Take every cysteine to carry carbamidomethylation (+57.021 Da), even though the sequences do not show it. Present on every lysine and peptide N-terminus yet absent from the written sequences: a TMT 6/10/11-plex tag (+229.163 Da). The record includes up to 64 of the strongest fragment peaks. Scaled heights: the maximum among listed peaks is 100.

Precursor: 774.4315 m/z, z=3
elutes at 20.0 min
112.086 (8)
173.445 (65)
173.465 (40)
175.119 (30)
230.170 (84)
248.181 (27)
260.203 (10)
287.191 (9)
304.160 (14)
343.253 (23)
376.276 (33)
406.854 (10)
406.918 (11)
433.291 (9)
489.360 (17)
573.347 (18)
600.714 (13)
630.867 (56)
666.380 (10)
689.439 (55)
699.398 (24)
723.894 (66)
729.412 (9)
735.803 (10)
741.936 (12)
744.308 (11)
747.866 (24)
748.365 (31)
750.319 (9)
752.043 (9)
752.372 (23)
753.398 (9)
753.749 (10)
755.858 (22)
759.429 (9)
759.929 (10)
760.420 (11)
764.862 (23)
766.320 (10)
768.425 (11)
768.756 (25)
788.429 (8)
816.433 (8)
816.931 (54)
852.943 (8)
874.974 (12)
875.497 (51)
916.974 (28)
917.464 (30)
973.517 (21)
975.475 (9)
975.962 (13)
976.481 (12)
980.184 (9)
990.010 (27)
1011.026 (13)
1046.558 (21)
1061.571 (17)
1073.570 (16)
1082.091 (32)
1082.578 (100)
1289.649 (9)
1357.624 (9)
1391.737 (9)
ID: LTETNKDADADAEIK
Confidence: 99%
Competing matches: none found
Mods: only the fixed ones; Molecular formula: C91[13C]12H172N21[15N]3O35; Monoisotopic mass: 2320.2731 Da; Share of listed intensity explained: 45%; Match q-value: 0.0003; Protein match: (thale cress) hypothetical protein (At3g24570, A0A7G2ERS1); Species: Arabidopsis thaliana; Observed mass: 2320.273 Da
Interpreted peaks:
230.170,tag ion
343.253,b1
376.276,y1
489.360,y2
573.347,b3
630.867,b7²⁺
666.380,b8²⁺
689.439,y4
723.894,b9²⁺
759.429,b10²⁺
759.929,b10²⁺ M+1
768.425,parent-H2O³⁺
768.756,parent-NH3³⁺
788.429,b5
816.931,b11²⁺
874.974,y12²⁺
875.497,y6
916.974,b13²⁺
973.517,b14²⁺
990.010,y14²⁺
1061.571,y8

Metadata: The sample derives from Arabidopsis thaliana. Experimental condition: material: seedling. Digest: trypsin. The mass spectrometer used was Q Exactive, with HCD as the fragmentation method.